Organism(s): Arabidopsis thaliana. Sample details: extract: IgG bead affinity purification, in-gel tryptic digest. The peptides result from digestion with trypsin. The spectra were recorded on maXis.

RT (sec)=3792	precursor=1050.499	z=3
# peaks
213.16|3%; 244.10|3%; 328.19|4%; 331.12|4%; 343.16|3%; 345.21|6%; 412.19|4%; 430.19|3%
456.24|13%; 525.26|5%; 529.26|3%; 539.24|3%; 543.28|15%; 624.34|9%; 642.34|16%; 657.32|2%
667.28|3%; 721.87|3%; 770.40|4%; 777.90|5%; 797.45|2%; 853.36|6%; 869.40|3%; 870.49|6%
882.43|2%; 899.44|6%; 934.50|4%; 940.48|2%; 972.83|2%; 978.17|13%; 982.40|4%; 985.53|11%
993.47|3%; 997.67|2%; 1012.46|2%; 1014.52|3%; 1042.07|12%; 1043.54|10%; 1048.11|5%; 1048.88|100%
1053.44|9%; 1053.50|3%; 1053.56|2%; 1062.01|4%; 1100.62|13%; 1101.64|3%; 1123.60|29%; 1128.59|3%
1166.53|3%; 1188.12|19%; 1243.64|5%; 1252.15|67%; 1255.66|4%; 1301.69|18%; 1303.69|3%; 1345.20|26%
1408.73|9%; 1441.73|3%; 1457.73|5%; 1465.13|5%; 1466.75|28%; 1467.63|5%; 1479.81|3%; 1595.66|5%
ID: KIEDSIEQAIQWLEGN[Deamidated]QLAEADEFEDK
Estimated confidence: favoured, 70%
Next best: KIEDSIEQAIQWLEGNQ[Deamidated]LAEADEFEDK [outside chance, 10%]
Measured neutral mass: 3148.475 Da
Identified fragments, assuming the first: 1053.44 y9, 853.36 y7, 777.90 b13²⁺, 1595.66 y14, 1255.66 b11, 982.40 y8, 1014.52 b9, 1441.73 b12, 1166.53 y10